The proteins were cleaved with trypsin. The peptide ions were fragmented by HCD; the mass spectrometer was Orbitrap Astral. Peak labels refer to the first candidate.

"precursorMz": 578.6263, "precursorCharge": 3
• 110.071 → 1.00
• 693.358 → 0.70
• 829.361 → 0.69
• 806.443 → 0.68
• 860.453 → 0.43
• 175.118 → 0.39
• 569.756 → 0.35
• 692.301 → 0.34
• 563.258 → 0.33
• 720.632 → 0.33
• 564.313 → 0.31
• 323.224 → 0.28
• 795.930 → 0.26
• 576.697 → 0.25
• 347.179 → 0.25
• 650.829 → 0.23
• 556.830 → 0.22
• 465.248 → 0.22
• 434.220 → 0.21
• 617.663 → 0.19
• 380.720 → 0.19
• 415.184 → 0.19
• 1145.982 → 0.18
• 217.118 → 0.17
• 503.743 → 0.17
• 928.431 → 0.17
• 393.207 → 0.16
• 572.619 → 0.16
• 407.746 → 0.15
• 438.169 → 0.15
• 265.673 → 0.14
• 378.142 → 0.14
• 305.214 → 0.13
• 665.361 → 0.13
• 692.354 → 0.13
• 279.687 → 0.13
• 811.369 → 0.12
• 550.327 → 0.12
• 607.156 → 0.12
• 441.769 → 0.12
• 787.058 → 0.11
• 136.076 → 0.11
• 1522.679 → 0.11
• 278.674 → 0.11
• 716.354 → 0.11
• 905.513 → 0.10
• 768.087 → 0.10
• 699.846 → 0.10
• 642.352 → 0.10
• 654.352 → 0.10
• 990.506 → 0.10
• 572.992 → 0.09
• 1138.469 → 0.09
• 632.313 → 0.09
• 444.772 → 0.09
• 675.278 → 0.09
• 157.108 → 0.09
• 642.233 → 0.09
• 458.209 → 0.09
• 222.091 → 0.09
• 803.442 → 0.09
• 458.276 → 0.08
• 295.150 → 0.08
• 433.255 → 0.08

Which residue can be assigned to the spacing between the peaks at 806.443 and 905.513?
That is a gap of 99.070, so it matches valine (V) (residue mass 99.068).

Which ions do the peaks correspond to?
* 175.12 = y1 +R
* 434.22 = y3 +MQ
* 563.26 = y4 +E
* 692.30 = y5 +E
* 829.36 = y6 +H
* 415.18 = y6 2+
* 928.43 = y7 +V
* 465.25 = b1 +(tmtpro)-C(cam)
* 564.31 = b2 +V
* 693.36 = b3 +E
* 806.44 = b4 +L
* 905.51 = b5 +V
* 650.83 = b8 2+ +HEE
* 716.35 = b9 2+ +M
* 157.11 = y1-H2O
* 675.28 = y5-NH3
* 665.36 = a3
* 572.62 = p-H2O 3+
* 110.07 = immonium H
* 305.21 = tag ion

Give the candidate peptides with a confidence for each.
(tmtpro)-C(cam)VELVHEEMQR, confident, 99%

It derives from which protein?
Dynamin-1-like protein (DNM1L, O00429), residues 431 to 441.